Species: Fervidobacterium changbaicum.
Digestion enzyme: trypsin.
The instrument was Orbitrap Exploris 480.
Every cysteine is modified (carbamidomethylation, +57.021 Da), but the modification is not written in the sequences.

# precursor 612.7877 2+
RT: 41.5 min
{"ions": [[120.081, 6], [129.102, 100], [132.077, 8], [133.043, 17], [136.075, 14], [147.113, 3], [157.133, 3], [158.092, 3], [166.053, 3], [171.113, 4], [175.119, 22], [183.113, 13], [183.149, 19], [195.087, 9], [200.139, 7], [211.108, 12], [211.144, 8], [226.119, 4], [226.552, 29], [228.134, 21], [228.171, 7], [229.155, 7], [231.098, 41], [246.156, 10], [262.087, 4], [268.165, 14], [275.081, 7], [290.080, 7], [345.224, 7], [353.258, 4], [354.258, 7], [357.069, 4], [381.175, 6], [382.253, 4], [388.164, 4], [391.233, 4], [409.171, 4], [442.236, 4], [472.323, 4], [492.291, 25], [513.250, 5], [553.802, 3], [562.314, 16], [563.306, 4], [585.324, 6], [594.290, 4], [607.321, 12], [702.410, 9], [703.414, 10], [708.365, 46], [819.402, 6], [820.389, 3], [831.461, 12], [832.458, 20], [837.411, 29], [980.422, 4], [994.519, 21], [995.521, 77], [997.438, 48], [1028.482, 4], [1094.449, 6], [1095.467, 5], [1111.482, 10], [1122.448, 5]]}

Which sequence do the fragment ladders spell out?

The precursor, m/z 612.7877 with charge state 2+, has neutral mass 1223.561 Da.

Beginning at water plus a proton (19.018), read the y ions from the C-terminus:
y1 175.119: +156.101 = R
y2 246.156: +71.037 = A
y3 345.224: +99.068 = V
y4 492.291: +147.067 = F
y5 607.321: +115.030 = D
y6 708.365: +101.044 = T
y7 837.411: +129.046 = E
y8 997.438: +160.027 = C(+57.02)
y9 1111.482: +114.044 = N
Gap from the last y ion to MH+: 113.09 = L/I

The b ions, taken from the N-terminus, build up from a proton (1.007):
b2 228.134: +227.127 = a gap that could be A + R, or L/I + N, or Q + V
b3 388.164: +160.030 = C(+57.02)

Matched to LNCETDFVAR, 1223.560 Da calc. The masses do not tell L from I, so that choice is not read from the ladders.

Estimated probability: 99%
Ions assigned: F immonium = 120.08; C(cam) immonium = 133.04; y1-NH3 = 158.09; y1 = 175.12; a2 = 200.14; b2-NH3 = 211.11; b2 = 228.13; y2 = 246.16; y3 = 345.22; b3 = 388.16; y4 = 492.29; y5 = 607.32; y6 = 708.37; y7-H2O = 819.40; y7-NH3 = 820.39; y7 = 837.41; y8 = 997.44; y9-NH3 = 1094.45; y9 = 1111.48